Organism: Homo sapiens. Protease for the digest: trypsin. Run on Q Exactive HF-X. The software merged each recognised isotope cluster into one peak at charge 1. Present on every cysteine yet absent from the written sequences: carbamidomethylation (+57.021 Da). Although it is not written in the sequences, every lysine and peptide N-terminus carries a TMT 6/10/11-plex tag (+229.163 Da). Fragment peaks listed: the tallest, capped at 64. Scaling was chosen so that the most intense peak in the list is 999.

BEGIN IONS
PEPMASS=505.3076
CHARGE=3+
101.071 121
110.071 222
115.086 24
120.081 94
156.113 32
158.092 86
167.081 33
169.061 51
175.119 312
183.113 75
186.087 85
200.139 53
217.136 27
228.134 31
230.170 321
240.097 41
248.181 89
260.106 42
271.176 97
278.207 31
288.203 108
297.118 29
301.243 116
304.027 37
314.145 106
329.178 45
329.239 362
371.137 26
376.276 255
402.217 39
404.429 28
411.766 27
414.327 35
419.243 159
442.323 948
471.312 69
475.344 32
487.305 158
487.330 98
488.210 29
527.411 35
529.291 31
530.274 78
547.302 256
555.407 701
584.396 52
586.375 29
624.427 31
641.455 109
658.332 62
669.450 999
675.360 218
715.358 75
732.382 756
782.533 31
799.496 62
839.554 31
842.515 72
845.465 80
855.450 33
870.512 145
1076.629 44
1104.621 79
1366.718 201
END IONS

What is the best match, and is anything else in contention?
VLLNIGQQMLR
Assignment confidence: 99%
Also possible: none

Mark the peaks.
175.119 (y1) | 288.203 (y2) | 419.243 (y3) | 547.302 (y4) | 675.360 (y5) | 732.382 (y6) | 845.465 (y7) | 329.239 (b1) | 442.323 (b2) | 555.407 (b3) | 669.450 (b4) | 782.533 (b5) | 839.554 (b6) | 158.092 (y1-NH3) | 271.176 (y2-NH3) | 402.217 (y3-NH3) | 529.291 (y4-H2O) | 530.274 (y4-NH3) | 658.332 (y5-NH3) | 715.358 (y6-NH3) | 301.243 (a1) | 414.327 (a2) | 527.411 (a3) | 641.455 (a4) | 186.087 (int. GQ) | 200.139 (int. LN-CO) | 228.134 (int. LN) | 260.106 (int. QM) | 314.145 (int. GQQ) | 101.071 (imm. Q) | 230.170 (tag ion)

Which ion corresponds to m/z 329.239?
m/z 329.239 is b1: the first residue (V), charge 1+.

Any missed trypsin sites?
Count: 0.

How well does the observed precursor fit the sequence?
The computed m/z is 505.3077; the error is therefore -0.2 ppm.